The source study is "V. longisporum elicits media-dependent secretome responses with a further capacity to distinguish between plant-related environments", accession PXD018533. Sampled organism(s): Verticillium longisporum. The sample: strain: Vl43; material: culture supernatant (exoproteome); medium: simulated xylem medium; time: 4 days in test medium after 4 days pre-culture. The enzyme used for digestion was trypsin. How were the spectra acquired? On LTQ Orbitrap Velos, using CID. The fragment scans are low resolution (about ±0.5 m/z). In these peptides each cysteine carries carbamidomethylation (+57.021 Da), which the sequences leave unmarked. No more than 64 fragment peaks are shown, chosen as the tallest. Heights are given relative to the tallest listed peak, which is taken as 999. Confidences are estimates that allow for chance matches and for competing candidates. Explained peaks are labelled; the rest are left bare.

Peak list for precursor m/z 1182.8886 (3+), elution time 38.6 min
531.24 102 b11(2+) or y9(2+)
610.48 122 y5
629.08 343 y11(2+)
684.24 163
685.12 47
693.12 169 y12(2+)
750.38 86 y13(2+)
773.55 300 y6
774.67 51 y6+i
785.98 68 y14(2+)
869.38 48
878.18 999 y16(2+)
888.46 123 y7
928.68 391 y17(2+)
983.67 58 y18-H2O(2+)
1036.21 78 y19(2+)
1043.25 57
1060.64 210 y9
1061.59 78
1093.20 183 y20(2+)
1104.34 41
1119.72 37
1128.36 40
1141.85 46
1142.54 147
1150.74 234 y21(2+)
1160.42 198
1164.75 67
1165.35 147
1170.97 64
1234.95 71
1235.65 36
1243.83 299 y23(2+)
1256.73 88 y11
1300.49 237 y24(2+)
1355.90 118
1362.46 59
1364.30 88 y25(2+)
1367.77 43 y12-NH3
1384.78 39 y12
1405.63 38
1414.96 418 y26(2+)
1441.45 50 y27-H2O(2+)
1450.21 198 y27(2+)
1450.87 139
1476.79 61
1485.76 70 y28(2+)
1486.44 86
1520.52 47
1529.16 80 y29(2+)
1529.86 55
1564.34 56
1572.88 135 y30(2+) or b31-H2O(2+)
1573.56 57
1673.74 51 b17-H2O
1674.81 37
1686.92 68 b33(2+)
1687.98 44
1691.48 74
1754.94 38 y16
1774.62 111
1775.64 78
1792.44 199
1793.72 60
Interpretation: ATDDSSAATQLVSDNSQTPSADQPVGDDYPKPIR
Reliability: confident
Precursor mass error: +1.3 ppm
Matched intensity: 68%